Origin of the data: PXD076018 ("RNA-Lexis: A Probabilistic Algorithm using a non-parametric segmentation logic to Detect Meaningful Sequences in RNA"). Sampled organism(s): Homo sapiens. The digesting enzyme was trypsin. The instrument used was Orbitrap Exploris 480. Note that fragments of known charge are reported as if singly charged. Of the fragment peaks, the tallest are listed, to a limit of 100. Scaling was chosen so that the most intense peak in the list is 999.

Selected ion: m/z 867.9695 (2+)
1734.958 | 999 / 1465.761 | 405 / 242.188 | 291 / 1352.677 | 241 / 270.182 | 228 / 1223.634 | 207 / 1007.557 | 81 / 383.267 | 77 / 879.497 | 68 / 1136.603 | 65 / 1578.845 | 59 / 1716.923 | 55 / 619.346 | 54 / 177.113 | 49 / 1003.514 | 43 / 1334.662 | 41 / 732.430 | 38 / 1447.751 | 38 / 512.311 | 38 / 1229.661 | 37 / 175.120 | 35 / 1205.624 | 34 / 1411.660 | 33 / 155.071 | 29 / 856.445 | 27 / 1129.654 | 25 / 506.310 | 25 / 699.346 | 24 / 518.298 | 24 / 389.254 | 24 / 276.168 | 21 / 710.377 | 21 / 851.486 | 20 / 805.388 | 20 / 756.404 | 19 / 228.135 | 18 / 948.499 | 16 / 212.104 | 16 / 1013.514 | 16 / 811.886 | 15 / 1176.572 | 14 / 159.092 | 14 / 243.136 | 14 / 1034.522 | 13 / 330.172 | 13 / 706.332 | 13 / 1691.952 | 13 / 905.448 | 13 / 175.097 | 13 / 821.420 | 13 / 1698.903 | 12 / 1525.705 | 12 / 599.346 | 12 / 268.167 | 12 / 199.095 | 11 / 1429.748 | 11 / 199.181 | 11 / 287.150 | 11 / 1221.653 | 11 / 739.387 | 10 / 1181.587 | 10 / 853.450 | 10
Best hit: [Carbamidomethyl]-VLLESEQFLTELTR [leaning]
Fragment ions:
175.120: y1
242.188: a2
243.136: int. LE
270.182: b2
276.168: y2
383.267: b3
389.254: y3
512.311: b4
518.298: y4
599.346: b5
619.346: y5
710.377: b6-H2O
732.430: y6
856.445: b7
879.497: y7
1003.514: b8
1007.557: y8
1136.603: y9
1205.624: y10-H2O
1223.634: y10
1334.662: y11-H2O
1352.677: y11
1447.751: y12-H2O
1465.761: y12
1578.845: y13